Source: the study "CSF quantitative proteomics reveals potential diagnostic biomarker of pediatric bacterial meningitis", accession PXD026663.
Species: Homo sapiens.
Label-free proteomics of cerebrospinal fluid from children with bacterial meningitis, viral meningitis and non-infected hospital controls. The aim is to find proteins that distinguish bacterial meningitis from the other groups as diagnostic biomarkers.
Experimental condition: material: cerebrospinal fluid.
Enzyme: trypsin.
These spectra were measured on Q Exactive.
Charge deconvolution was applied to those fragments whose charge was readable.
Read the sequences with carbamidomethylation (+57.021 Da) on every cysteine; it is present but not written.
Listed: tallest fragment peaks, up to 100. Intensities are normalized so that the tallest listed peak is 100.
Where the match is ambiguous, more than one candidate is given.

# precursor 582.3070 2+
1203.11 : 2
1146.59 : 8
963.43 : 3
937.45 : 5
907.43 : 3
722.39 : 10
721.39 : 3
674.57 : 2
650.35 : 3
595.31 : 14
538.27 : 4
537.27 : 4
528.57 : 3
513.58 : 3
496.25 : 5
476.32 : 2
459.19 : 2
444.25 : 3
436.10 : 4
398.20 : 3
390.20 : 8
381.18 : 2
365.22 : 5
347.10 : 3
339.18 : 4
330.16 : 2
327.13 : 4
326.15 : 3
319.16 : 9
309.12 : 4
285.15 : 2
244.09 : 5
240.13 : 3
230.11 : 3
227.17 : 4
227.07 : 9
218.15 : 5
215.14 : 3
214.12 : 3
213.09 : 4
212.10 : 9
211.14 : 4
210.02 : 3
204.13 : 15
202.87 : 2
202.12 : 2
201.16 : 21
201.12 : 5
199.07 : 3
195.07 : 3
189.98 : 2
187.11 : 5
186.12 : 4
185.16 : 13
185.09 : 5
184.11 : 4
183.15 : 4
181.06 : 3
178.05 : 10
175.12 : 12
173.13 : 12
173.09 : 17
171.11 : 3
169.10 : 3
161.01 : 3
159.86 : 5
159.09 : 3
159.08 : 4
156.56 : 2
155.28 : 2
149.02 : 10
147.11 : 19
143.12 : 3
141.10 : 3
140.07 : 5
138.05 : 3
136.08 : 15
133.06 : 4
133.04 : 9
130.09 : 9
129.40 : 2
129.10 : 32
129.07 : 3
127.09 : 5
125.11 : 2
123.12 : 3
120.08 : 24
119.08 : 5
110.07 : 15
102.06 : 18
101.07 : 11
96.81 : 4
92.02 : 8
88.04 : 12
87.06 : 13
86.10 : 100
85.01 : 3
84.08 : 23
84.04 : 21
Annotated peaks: 84.04 [imm Q-NH3], 84.08 [imm K-NH3], 86.10 [imm L/I], 87.06 [imm N], 88.04 [imm D], 101.07 [a1], 120.08 [imm F], 129.10 [y1-H2O], 130.09 [y1-NH3], 147.11 [y1], 186.12 [y2-H2O], 187.11 [y2-NH3], 202.12 [a2], 204.13 [y2], 212.10 [b2-H2O], 213.09 [b2-NH3], 230.11 [b2], 244.09 [int. ADG], 285.15 [int. NVA], 319.16 [y3], 326.15 [b3-H2O], 327.13 [b3-NH3], 390.20 [y4], 496.25 [b5-H2O], 537.27 [y5], 650.35 [y6], 721.39 [y7]
Proposed sequence: QTNVALFADGK - near certain
Elemental formula: C51H82N14O17 | Matched intensity: 48% | Organism: Homo sapiens | Order taken from the database: Q1-T2, N3-V4